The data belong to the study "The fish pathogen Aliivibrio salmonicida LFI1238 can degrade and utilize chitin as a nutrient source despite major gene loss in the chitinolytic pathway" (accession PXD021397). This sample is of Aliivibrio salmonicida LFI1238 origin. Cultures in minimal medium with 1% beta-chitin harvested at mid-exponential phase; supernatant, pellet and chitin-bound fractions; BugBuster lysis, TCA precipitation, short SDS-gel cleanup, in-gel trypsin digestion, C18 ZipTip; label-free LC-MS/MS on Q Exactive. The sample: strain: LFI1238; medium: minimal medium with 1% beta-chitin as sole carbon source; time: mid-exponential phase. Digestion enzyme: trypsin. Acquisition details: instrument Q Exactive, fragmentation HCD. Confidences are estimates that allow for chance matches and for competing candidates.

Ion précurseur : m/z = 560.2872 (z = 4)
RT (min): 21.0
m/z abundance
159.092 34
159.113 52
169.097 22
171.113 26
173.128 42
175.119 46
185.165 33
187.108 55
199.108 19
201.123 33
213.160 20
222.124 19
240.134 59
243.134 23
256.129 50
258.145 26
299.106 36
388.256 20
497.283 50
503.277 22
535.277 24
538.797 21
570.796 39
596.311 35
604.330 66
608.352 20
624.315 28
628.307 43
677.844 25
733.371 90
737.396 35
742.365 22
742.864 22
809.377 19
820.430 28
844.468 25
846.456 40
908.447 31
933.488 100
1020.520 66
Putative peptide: EKPTWIEVDAGKM[Oxidation]EGTFKR
Conf.: 0.99
Next best: none
Calculated monoisotopic mass: 2237.1151 Da
Intensity explained: 36%
Backbone bonds with an ion: 8 of 18
Source protein: Small ribosomal subunit protein uS4 (rpsD, B6EPU8)
Position in protein: 166-184
Taxon: Aliivibrio salmonicida
Labelled peaks:
175.119	y1
608.352	y5
737.396	y6
535.277	y9(2+)
570.796	y10(2+)
628.307	y11(2+)
742.365	y13(2+)
258.145	b2
820.430	y7-64
503.277	y9-64(2+)
538.797	y10-64(2+)
596.311	y11-64(2+)
240.134	b2-18
169.097	b3-18(2+)
624.315	b5-18
742.864	b13-17(2+)
159.092	imm. W
Likely interfering peptide: VSSLESELQK/2 at m/z 560.30, with b2 187.108, y3 388.256, y5 604.330, y6 733.371, y7 846.456, y8 933.488, y9 1020.520